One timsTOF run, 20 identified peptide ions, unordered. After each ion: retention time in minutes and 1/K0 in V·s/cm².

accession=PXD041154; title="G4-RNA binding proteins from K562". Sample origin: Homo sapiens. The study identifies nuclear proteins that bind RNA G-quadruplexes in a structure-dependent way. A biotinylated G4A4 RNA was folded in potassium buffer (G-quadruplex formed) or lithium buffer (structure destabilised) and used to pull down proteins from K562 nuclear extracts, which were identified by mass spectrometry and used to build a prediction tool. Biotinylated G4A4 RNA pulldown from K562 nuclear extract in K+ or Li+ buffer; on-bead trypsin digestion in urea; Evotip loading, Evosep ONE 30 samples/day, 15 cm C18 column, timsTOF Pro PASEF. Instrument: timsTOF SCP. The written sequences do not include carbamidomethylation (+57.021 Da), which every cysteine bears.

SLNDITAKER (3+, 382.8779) RT 13.2 min; 1/K0 = 0.723
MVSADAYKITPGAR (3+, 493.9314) RT 18.2 min; 1/K0 = 0.835
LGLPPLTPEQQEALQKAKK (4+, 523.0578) RT 23.1 min; 1/K0 = 0.753
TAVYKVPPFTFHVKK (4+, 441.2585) RT 21.9 min; 1/K0 = 0.752
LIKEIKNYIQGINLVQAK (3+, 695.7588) RT 31.9 min; 1/K0 = 0.904
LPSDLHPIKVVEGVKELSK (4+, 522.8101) RT 24.6 min; 1/K0 = 0.826
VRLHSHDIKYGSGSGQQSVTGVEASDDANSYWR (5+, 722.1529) RT 19.5 min; 1/K0 = 1.005
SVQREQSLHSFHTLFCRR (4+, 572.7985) RT 18.4 min; 1/K0 = 0.816
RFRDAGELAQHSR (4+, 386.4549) RT 10.0 min; 1/K0 = 0.749
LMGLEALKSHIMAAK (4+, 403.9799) RT 29.5 min; 1/K0 = 0.786
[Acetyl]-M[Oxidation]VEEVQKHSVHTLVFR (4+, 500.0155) RT 21.5 min; 1/K0 = 0.819
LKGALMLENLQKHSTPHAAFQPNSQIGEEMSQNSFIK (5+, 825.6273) RT 29.7 min; 1/K0 = 1.072
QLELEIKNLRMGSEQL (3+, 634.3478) RT 31.9 min; 1/K0 = 0.852
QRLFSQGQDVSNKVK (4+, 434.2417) RT 14.1 min; 1/K0 = 0.752
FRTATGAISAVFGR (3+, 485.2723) RT 27.9 min; 1/K0 = 0.740
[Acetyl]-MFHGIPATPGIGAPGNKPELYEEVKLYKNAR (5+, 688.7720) RT 31.0 min; 1/K0 = 0.958
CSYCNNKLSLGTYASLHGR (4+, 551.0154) RT 20.8 min; 1/K0 = 0.860
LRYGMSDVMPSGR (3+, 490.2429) RT 21.1 min; 1/K0 = 0.763
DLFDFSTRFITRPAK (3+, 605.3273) RT 34.7 min; 1/K0 = 0.829
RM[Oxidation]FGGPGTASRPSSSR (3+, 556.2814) RT 8.4 min; 1/K0 = 0.851